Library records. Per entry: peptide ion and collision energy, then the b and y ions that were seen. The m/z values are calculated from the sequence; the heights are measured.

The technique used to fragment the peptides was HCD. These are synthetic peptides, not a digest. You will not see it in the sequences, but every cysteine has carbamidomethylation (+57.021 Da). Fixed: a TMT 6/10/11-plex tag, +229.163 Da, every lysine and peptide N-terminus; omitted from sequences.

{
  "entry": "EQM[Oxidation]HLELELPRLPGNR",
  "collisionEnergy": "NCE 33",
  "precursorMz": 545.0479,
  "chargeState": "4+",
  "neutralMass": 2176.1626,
  "ms2": [[647.367, 100, "y11++"], [703.909, 58, "y12++"], [386.186, 39, "b4++"], [582.846, 39, "y10++"], [461.783, 26, "y8++"], [443.236, 19, "y4+"], [487.271, 19, "b2+"], [526.304, 19, "y9++"], [634.307, 19, "b3+"], [515.295, 16, "y13+++"], [541.291, 16, "b11+++"], [442.729, 13, "b5++"], [507.250, 13, "b6++"], [628.313, 10, "b8++"], [175.119, 6, "y1+"], [556.320, 6, "y5+"], [563.792, 6, "b7++"], [771.366, 6, "b4+"], [359.213, 3, "b1+"], [405.241, 3, "y7++"], [564.307, 3, "y14+++"]]
}

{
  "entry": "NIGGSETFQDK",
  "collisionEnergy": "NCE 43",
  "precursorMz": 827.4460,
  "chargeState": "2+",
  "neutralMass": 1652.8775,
  "ms2": [[344.213, 100, "b1+"], [376.276, 68, "y1+"], [457.297, 20, "b2+"], [514.319, 15, "b3+"], [787.415, 15, "b6+"], [491.303, 14, "y2+"], [619.361, 14, "y3+"], [571.340, 10, "b4+"], [658.372, 10, "b5+"], [766.430, 10, "y4+"], [888.462, 10, "b7+"], [867.477, 7, "y5+"], [1197.595, 7, "y9+"], [1035.531, 5, "b8+"], [1278.616, 4, "b10+"], [996.520, 3, "y6+"], [1083.552, 3, "y7+"], [1140.573, 3, "y8+"]]
}

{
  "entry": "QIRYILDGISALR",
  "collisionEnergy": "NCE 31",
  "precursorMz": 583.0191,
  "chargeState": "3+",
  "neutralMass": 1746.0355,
  "ms2": [[566.340, 100, "b7++"], [616.378, 61, "y6+"], [175.119, 30, "y1+"], [730.427, 28, "b11++"], [731.405, 22, "y7+"], [694.909, 19, "b10++"], [786.969, 19, "b12++"], [695.414, 17, "y12++"], [314.211, 15, "b3++"], [844.489, 14, "y8+"], [651.393, 9, "b9++"], [446.272, 7, "y4+"], [594.851, 7, "b8++"], [508.826, 6, "b6++"], [1120.636, 6, "y10+"], [452.284, 5, "b5++"], [957.573, 5, "y9+"], [395.742, 4, "b4++"], [559.356, 4, "y5+"], [358.229, 3, "b1+"], [471.313, 3, "b2+"], [359.240, 2, "y3+"], [638.872, 2, "y11++"], [903.561, 1, "b5+"], [1188.694, 1, "b8+"], [1459.847, 1, "b11+"]]
}

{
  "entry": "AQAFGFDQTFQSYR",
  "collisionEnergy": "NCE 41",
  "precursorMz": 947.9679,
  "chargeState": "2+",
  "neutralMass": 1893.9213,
  "ms2": [[429.266, 100, "b2+"], [301.207, 86, "b1+"], [500.303, 57, "b3+"], [175.119, 52, "y1+"], [929.448, 45, "y7+"], [704.393, 37, "b5+"], [647.371, 33, "b4+"], [966.488, 31, "b7+"], [338.182, 14, "y2+"], [425.214, 14, "y3+"], [851.461, 13, "b6+"], [553.273, 9, "y4+"], [700.341, 8, "y5+"], [801.389, 7, "y6+"], [1094.547, 7, "b8+"], [1248.564, 7, "y10+"], [1044.474, 5, "y8+"], [1395.633, 5, "y11+"], [1466.670, 5, "y12+"], [1195.594, 3, "b9+"], [1191.543, 2, "y9+"], [1594.729, 1, "y13+"]]
}

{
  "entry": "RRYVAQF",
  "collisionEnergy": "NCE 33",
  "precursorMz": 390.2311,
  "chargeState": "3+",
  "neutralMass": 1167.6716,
  "ms2": [[438.274, 100, "b5++"], [166.086, 72, "y1+"], [502.304, 67, "b6++"], [402.756, 39, "b4++"], [353.222, 16, "b3++"], [271.690, 8, "b2++"]]
}

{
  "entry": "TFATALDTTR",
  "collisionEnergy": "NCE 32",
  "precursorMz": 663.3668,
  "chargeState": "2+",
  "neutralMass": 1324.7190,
  "ms2": [[377.214, 100, "y3+"], [949.519, 77, "b7+"], [721.408, 31, "b5+"], [175.119, 30, "y1+"], [995.516, 29, "y9+"], [331.218, 26, "b1+"], [549.323, 18, "b3+"], [650.371, 18, "b4+"], [834.492, 17, "b6+"], [848.447, 17, "y8+"], [478.286, 14, "b2+"], [777.410, 14, "y7+"], [1050.567, 9, "b8+"], [676.362, 8, "y6+"], [1151.615, 8, "b9+"], [492.241, 6, "y4+"], [276.167, 5, "y2+"], [605.325, 4, "y5+"]]
}

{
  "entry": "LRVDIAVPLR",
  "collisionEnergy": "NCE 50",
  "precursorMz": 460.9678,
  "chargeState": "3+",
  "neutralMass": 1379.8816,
  "ms2": [[357.229, 100, "b4++"], [175.119, 57, "y1+"], [250.181, 20, "b2++"], [385.256, 18, "y3+"], [713.451, 18, "b4+"], [343.254, 15, "b1+"], [413.771, 11, "b5++"], [449.290, 10, "b6++"], [668.445, 7, "y6+"], [555.361, 6, "y5+"], [288.203, 5, "y2+"], [826.535, 5, "b5+"], [897.572, 4, "b6+"], [193.132, 2, "y3++"], [299.716, 2, "b3++"], [499.355, 2, "b2+"], [783.472, 2, "y7+"]]
}

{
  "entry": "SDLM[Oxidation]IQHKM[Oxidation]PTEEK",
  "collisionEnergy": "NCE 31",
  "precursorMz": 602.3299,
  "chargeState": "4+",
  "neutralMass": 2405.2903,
  "ms2": [[832.461, 100, "y5+"], [737.410, 81, "y8++"], [525.619, 72, "b9+++"], [476.608, 66, "b8+++"], [692.349, 64, "b4+"], [668.881, 54, "y7++"], [634.361, 44, "y3+"], [545.313, 37, "b3+"], [505.318, 29, "y2+"], [735.409, 29, "y4+"], [432.229, 28, "b2+"], [805.433, 27, "b5+"], [933.491, 27, "b6+"], [416.734, 26, "y5++"], [376.276, 25, "y1+"], [491.943, 24, "y8+++"], [535.779, 22, "b7++"], [979.497, 18, "y6+"], [572.324, 17, "y10+++"], [714.408, 16, "b8++"], [801.440, 16, "y9++"], [787.925, 13, "b9++"], [534.629, 11, "y9+++"], [634.667, 10, "b12+++"], [659.030, 10, "y12+++"], [490.252, 9, "y6++"], [857.982, 7, "y10++"], [677.681, 6, "b13+++"], [317.684, 2, "y3++"], [557.970, 2, "b10+++"]]
}

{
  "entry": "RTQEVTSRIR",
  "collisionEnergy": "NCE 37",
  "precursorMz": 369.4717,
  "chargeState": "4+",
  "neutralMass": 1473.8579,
  "ms2": [[175.119, 100, "y1+"], [372.714, 63, "b4++"], [308.192, 31, "b3++"], [288.203, 28, "y2+"], [366.230, 28, "y6++"], [316.696, 27, "y5++"], [487.319, 20, "b2+"], [422.248, 18, "b5++"], [430.751, 17, "y7++"], [545.304, 11, "y9++"], [472.772, 9, "b6++"], [744.420, 9, "b4+"], [193.639, 8, "b1++"], [494.780, 8, "y8++"], [632.384, 7, "y5+"], [843.489, 7, "b5+"], [266.172, 6, "y4++"], [396.561, 5, "b8+++"], [531.336, 5, "y4+"], [731.452, 4, "y6+"]]
}

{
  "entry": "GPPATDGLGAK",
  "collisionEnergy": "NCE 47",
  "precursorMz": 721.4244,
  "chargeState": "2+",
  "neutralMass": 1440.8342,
  "ms2": [[287.192, 100, "b1+"], [376.276, 36, "y1+"], [504.334, 29, "y3+"], [384.244, 24, "b2+"], [674.440, 21, "y5+"], [447.313, 12, "y2+"], [768.409, 10, "b6+"], [552.334, 9, "b4+"], [617.418, 5, "y4+"], [789.467, 4, "y6+"], [825.430, 4, "b7+"], [890.514, 3, "y7+"], [653.382, 2, "b5+"], [961.552, 2, "y8+"], [1058.604, 2, "y9+"], [481.297, 1, "b3+"], [938.514, 1, "b8+"], [995.536, 1, "b9+"], [1155.657, 1, "y10+"]]
}

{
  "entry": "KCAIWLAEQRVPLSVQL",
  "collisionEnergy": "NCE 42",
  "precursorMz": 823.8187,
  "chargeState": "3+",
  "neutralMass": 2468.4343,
  "ms2": [[409.752, 100, "b3++"], [466.294, 75, "b4++"], [559.345, 69, "y5+"], [374.233, 43, "b2++"], [615.875, 41, "b6++"], [651.394, 41, "b7++"], [818.496, 29, "b3+"], [931.580, 26, "b4+"], [715.915, 25, "b8++"], [587.428, 24, "b1+"], [747.459, 20, "b2+"], [132.102, 16, "y1+"], [1039.626, 16, "y9+"], [1239.706, 15, "y11+"], [857.995, 14, "b10++"], [294.218, 11, "b1++"], [779.944, 11, "b9++"], [260.160, 10, "y2+"], [1117.659, 9, "b5+"], [1012.598, 8, "b13++"], [1230.743, 8, "b6+"], [1352.790, 7, "y12+"], [1538.869, 7, "y13+"], [907.529, 6, "b11++"], [1056.114, 6, "b14++"], [911.567, 5, "y8+"], [1168.668, 4, "y10+"]]
}

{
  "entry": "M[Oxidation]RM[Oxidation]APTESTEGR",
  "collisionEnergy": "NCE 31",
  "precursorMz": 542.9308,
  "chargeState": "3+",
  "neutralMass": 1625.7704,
  "ms2": [[232.140, 100, "y2+"], [698.326, 47, "b10++"], [876.406, 35, "y8+"], [549.263, 29, "y5+"], [438.707, 18, "y8++"], [678.305, 18, "y6+"], [947.443, 18, "y9+"], [175.119, 12, "y1+"], [625.793, 12, "y11++"], [779.353, 12, "y7+"], [267.157, 6, "b2++"], [340.675, 6, "b3++"], [376.193, 6, "b4++"], [539.765, 6, "b7++"], [633.805, 6, "b9++"], [726.837, 6, "b11++"]]
}

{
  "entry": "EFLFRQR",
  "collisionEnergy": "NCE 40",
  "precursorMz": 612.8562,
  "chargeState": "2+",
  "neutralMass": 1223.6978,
  "ms2": [[619.365, 100, "b3+"], [175.119, 80, "y1+"], [506.281, 74, "b2+"], [359.213, 73, "b1+"], [766.434, 47, "b4+"], [461.771, 36, "b5++"], [303.178, 28, "y2+"], [866.500, 21, "y6+"], [433.753, 15, "y6++"], [922.535, 12, "b5+"], [525.800, 9, "b6++"], [606.347, 7, "y4+"], [360.219, 6, "y5++"], [719.431, 5, "y5+"], [459.279, 4, "y3+"]]
}

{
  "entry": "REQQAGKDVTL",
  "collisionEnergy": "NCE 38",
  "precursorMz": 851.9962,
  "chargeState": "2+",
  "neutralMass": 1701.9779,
  "ms2": [[686.391, 100, "b8++"], [386.271, 10, "b1+"], [735.925, 10, "b9++"], [628.877, 8, "b7++"], [786.449, 8, "b10++"], [515.314, 5, "b2+"], [643.372, 4, "b3+"], [861.524, 4, "y6+"], [771.431, 3, "b4+"], [842.468, 3, "b5+"], [932.561, 3, "y7+"], [233.150, 2, "y2+"], [899.490, 2, "b6+"], [1188.679, 2, "y9+"], [1317.721, 2, "y10+"], [804.503, 1, "y5+"], [1060.620, 1, "y8+"]]
}